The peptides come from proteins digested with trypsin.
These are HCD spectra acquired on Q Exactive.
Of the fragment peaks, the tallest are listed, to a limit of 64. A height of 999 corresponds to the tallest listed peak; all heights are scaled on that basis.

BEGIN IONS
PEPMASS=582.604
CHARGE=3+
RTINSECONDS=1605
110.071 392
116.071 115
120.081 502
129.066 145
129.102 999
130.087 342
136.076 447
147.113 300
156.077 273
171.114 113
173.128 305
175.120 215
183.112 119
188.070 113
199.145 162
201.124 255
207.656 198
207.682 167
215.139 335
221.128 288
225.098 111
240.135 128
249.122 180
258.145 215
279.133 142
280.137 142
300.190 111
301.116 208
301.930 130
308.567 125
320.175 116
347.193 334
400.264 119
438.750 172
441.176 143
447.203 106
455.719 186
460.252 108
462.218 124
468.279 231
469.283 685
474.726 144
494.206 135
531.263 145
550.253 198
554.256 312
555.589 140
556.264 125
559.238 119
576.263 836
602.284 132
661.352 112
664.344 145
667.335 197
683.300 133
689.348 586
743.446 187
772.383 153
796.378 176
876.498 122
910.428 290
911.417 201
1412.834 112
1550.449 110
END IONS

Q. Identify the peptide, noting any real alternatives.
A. LSSHEIENM[Oxidation]INDAEK, probability 0.99

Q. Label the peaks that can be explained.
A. 110.071 imm(H) | 129.102 y1-H2O | 130.087 y1-NH3 | 147.113 y1 | 173.128 a2 | 183.112 b2-H2O | 201.124 b2 | 258.145 y2-H2O | 301.116 int NDA | 347.193 y3 | 441.176 int SSHE | 447.203 b8-NH3²⁺ | 455.719 b8²⁺ | 462.218 y4 | 554.256 b5 | 559.238 y5-NH3 | 576.263 y5 | 667.335 b6 | 689.348 y6 | 772.383 y7-CH4SO | 796.378 b7 | 910.428 b8

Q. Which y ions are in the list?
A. y1, y3, y4, y5 and y6.

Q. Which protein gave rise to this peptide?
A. non-chaperonin molecular chaperone ATPase (VDGE_30176, A0A444RR53), residues 515 to 529 (not unique: other genes encoding it, 1).

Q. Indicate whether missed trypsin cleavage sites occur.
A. No site was missed.

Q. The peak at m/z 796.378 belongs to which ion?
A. m/z 796.378 is b7: the first 7 residues (LSSHEIE), charge 1+.